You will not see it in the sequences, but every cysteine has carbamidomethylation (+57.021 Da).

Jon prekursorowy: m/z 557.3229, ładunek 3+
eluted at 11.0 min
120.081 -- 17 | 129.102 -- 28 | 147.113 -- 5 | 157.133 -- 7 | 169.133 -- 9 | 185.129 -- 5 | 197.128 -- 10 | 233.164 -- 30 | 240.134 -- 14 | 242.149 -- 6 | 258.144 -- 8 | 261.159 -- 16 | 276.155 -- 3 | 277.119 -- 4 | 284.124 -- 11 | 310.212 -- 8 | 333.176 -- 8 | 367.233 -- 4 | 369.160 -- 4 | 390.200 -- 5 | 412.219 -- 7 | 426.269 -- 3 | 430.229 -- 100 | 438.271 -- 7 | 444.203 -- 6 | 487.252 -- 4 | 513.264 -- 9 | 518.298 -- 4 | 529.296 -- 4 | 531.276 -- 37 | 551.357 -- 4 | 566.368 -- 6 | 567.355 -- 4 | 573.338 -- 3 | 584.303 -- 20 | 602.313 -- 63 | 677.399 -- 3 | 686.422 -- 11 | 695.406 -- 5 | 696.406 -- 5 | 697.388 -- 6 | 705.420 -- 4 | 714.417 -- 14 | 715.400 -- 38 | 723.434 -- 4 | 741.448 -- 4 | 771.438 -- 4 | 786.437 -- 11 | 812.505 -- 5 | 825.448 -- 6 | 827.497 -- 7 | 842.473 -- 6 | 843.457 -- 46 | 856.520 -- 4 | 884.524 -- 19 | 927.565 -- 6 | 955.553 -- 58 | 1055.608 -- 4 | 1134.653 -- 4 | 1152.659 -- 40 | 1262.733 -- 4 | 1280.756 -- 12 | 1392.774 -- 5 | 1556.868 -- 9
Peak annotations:
  147.11 y(1)
  276.16 y(2)
  333.18 y(3)
  430.23 y(4)
  531.28 y(5)
  602.31 y(6)
  715.40 y(7)
  786.44 y(8)
  843.46 y(9)
  1055.61 y(11)
  1152.66 y(12)
  1280.76 y(13)
  1556.87 y(15)
  261.16 b(2)
  390.20 b(3)
  518.30 b(4)
  714.42 b(6)
  827.50 b(7)
  884.52 b(8)
  955.55 b(9)
  129.10 y(1)-H2O
  258.14 y(2)-H2O
  412.22 y(4)-H2O
  513.26 y(5)-H2O
  584.30 y(6)-H2O
  825.45 y(9)-H2O
  1134.65 y(12)-H2O
  1262.73 y(13)-H2O
  1392.77 y(14)-NH3
  696.41 b(6)-H2O
  697.39 b(6)-NH3
  233.16 a(2)
  686.42 a(6)
  927.57 a(9)
  157.13 internal-AL-CO
  169.13 internal-PV-CO
  185.13 internal-AL
  197.13 internal-PV
  242.15 internal-LGA
  277.12 internal-FE
  284.12 internal-PGE
  310.21 internal-PVL
  367.23 internal-PVLG
  438.27 internal-PVLGA
  551.36 internal-PVLGAL
  120.08 F immonium
Ranked matches:
  IFEKPVLGALATPGEK, probability 0.99
PTMs: none
Precursor error: +1.1 ppm
Backbone bonds with an ion: 15 of 15
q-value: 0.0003
Measured neutral mass: 1668.947 Da
Order taken from the database: none

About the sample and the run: Proteolysis: trypsin. Instrument = Orbitrap Fusion Lumos.